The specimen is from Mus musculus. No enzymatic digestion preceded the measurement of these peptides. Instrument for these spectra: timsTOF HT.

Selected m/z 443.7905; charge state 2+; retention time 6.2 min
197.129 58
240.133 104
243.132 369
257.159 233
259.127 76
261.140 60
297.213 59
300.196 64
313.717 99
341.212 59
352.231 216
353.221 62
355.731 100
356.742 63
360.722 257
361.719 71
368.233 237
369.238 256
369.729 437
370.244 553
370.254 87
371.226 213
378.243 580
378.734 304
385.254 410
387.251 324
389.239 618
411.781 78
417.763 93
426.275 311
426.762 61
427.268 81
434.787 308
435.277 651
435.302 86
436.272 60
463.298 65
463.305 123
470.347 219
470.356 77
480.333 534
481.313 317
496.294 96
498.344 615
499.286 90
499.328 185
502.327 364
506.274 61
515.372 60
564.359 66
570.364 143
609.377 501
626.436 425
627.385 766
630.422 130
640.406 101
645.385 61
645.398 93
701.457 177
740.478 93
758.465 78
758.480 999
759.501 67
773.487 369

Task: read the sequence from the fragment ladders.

The precursor ion (m/z 443.7905, charge 2+) has a neutral mass of 885.566 Da.

The y series goes from the C-terminus, and its starting value is water plus a proton (19.018):
y2 261.140: +242.122 = a gap that may be E + L/I, or K + N (this step gives no order)
y3 389.239: +128.099 = K
y4 502.327: +113.088 = L/I
y5 630.422: +128.095 = K
y6 701.457: +71.035 = A
y7 758.480: +57.023 = G
From the final y ion to the full peptide (MH+): 128.09 = K

b series, reading in from the N-terminus, initial value a proton (1.007):
b(n) 257.159: +256.152 = a gap that may be K + Q (this step gives no order)
b(n) 385.254: +128.095 = K
b(n) 498.344: +113.090 = L/I
b(n) 626.436: +128.092 = K
From the last b ion to the whole peptide (MH+, less water): 242.13 = a gap that may be E + L/I, or K + N (this step gives no order)

What the steps support is KGAKLK(242.122 Da); they leave the rest open. L = Leu or Ile.

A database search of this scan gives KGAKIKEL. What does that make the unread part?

The gap of 242.122 is EL, calculated 242.127.
The peptide's calculated mass is 885.565 Da.

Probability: 0.99
Fragment ions: 240.133 b(3)-17, 243.132 y(2)-18, 257.159 b(3), 261.140 y(2), 313.717 b(6)^2, 368.233 b(4)-17, 369.238 b(7)-18^2, 369.729 b(7)-17^2, 370.244 int. GAKI, 371.226 y(3)-18, 378.243 b(7)^2, 385.254 b(4), 389.239 y(3), 434.787 precursor-18^2, 435.277 precursor-17^2, 470.347 a(5), 480.333 b(5)-18, 481.313 b(5)-17, 498.344 b(5), 499.328 int. KIKE, 502.327 y(4), 626.436 b(6), 630.422 y(5), 701.457 y(6), 740.478 y(7)-18, 758.480 y(7)